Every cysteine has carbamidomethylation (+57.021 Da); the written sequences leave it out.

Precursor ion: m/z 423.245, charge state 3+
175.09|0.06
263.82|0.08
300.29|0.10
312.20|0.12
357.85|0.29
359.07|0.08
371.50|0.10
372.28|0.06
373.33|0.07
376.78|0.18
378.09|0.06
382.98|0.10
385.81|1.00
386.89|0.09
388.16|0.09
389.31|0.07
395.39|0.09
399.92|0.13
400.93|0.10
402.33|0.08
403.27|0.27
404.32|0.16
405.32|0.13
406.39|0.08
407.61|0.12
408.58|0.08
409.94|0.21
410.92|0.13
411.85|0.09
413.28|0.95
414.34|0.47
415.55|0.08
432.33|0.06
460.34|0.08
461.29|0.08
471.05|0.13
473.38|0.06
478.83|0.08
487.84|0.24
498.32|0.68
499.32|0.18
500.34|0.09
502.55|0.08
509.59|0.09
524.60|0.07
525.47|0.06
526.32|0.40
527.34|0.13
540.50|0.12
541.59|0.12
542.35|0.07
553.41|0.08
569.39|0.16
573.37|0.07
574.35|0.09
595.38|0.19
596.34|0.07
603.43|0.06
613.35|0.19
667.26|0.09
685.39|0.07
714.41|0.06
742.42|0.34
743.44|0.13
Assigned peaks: 175.09 is y1 +R, 312.20 is y2 +H, 413.28 is y3 +T, 526.32 is y4 +I, 263.82 is y4^2+, 385.81 is y6^2+ +PF, 498.32 is b4, 595.38 is b5 +P, 742.42 is b6 +F, 478.83 is b8^2+ +IT, 499.32 is b4 isotope, 527.34 is y4 isotope, 596.34 is b5 isotope, 743.44 is b6 isotope
Top hit: IRLDPFITHR - very strong
Calculated monoisotopic mass: 1266.7197 Da
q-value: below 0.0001
Neutral mass: 1266.713 Da
Order not shown by the fragments: I1-D4

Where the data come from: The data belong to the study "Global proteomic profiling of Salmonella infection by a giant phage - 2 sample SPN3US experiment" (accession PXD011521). Protease for the digest: trypsin. Spectrometer: LTQ Orbitrap Velos. Low-resolution MS/MS; allow 0.5 m/z on fragment masses.